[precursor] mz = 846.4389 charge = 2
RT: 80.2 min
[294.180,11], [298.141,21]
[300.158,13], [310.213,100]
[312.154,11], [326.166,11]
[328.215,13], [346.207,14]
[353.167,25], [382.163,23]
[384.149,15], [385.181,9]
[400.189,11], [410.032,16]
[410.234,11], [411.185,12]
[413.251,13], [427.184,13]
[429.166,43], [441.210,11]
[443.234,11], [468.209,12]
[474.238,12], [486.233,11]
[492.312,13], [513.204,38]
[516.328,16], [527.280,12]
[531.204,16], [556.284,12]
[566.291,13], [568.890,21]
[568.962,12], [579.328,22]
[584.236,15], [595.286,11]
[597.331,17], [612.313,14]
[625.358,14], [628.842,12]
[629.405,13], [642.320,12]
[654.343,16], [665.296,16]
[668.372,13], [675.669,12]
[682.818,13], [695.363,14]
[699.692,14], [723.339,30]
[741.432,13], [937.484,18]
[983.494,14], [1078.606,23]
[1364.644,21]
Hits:
* LTIPEAEKSPLMSEF	strong
PTMs: none; Share of listed intensity explained: 29%; Bonds covered: 5 of 14; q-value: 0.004; Taxon: Camelus dromedarius; Residues whose order the peaks leave open: L1-I3, P4-A6, E7-S9, P10-L11, S13-F15
Fragment assignments:
internal PEA: 298.141
b3-H2O: 310.213
y3: 382.163
internal PEAE: 427.184
y4: 513.204
b6: 625.358
y12++: 682.818
y6: 723.339
y12: 1364.644

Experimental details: The material is from Camelus dromedarius. Seasonal peptidomics of the dromedary camel supraoptic nucleus, part of a study linking hypothalamo-neurohypophyseal system adaptation to summer dehydration. Tissue extracts from summer (n=3) and winter (n=4) animals were pooled by season, fractionated by HPLC, and peptide-containing fractions were characterized by LC-MS/MS for qualitative comparison. Sample details: run type: fraction series; material: supraoptic nucleus; setting: winter; extract: aqueous 2,5-dihydroxybenzoic acid extract, C18 HPLC fraction. The workflow contained no protease digestion step. MS instrument: impact HD.